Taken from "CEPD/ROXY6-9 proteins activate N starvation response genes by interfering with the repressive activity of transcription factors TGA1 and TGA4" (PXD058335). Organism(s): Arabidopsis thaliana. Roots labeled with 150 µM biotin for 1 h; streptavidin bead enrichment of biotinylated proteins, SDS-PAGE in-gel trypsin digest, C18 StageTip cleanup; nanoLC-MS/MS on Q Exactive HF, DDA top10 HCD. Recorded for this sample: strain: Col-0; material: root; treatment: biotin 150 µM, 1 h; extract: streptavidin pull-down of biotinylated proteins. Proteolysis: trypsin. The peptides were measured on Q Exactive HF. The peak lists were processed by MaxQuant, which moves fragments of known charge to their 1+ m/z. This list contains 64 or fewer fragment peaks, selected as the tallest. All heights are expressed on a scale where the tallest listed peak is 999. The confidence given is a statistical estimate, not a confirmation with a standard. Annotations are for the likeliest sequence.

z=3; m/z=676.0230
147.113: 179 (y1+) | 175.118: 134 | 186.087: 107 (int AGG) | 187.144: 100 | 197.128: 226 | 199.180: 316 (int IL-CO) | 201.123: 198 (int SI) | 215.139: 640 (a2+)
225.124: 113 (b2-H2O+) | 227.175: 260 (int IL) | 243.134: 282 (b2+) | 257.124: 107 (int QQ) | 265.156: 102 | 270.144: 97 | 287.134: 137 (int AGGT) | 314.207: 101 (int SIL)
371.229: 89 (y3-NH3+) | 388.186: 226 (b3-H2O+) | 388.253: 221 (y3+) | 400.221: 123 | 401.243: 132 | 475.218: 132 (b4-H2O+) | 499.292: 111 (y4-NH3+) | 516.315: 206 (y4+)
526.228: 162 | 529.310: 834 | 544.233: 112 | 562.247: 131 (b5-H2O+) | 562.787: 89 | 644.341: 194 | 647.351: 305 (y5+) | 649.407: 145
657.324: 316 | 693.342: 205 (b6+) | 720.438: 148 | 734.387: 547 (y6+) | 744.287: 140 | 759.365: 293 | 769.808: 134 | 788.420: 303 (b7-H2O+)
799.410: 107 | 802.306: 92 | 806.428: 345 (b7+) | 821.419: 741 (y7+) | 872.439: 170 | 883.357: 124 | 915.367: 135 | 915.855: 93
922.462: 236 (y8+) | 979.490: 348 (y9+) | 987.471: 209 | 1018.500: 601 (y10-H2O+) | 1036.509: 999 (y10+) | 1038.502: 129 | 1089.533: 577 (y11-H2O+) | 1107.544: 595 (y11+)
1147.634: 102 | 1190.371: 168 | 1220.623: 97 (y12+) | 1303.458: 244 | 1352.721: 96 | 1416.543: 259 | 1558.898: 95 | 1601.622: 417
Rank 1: ELYSSILLAGGTSSMQQLK
Estimated probability: 0.99
PTMs: none
Formula: C88H148N22O30S
Calculated mass: 2025.0452 Da
Mass error: +1.0 ppm
Bonds covered: 13 of 18
Measured neutral mass: 2025.047 Da
Order not fixed by the main ion series: E1-L2, Y3-I6, Q17-L18